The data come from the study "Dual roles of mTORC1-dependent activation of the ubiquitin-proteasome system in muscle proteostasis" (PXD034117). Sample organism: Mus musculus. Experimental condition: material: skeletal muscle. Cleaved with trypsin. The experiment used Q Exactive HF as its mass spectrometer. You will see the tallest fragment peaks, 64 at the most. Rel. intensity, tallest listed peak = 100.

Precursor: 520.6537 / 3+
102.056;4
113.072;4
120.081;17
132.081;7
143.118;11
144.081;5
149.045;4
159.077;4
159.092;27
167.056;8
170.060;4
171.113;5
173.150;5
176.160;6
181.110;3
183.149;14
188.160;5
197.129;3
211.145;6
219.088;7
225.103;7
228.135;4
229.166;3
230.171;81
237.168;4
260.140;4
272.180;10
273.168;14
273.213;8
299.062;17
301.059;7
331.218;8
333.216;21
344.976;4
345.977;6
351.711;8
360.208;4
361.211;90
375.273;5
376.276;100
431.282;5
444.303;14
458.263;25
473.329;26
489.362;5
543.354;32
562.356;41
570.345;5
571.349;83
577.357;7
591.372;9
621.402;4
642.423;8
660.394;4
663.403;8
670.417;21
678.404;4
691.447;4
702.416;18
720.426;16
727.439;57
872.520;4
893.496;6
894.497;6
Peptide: (+229.16)-MPLVGLGTWK(+229.16)
Conf.: 0.50
Also possible: (+229.16)-MPIVGLGTWK(+229.16), probability 0.50
Leucine and isoleucine cannot be told apart here.
Neutral mass: 1558.939 Da
Fragment ions (first sequence): 143.118 = GL-CO internal | 159.077 = GT internal | 159.092 = immonium W | 171.113 = GL internal | 183.149 = PL-CO internal | 211.145 = PL internal | 228.135 = GLG internal | 230.171 = whole tag | 273.168 = y2-NH3++ | 333.216 = a1 | 351.711 = y4-H2O++ | 361.211 = b1 | 376.276 = y1 | 458.263 = b2 | 543.354 = a3 | 562.356 = y2 | 571.349 = b3 | 591.372 = y9-H2O++ | 642.423 = a4 | 663.403 = y3 | 670.417 = b4 | 702.416 = y4-H2O | 720.426 = y4 | 727.439 = b5 | 872.520 = y6-H2O